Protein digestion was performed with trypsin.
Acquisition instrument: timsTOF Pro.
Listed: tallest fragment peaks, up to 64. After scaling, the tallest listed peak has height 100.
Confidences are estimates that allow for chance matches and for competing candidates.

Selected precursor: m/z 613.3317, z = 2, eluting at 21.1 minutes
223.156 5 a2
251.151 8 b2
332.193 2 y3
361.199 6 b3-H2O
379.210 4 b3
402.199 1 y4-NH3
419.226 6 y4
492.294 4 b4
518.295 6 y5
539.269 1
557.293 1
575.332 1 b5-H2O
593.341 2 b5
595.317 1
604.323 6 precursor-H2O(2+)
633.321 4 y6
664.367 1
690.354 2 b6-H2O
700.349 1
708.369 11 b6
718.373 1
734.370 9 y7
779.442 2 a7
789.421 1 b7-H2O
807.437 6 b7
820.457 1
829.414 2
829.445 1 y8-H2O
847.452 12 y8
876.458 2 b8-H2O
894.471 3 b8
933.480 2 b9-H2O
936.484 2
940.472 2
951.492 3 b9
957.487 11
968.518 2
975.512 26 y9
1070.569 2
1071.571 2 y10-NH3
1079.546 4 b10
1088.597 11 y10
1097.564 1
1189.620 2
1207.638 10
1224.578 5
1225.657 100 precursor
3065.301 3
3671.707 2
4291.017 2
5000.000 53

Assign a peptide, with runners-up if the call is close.
HLQLTDVSGQK
Est. probability: 0.99
Other candidates: none

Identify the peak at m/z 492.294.
The ion at m/z 492.294 is b4, corresponding to the first 4 residues (HLQL), charge 1+.

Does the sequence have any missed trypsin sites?
None present.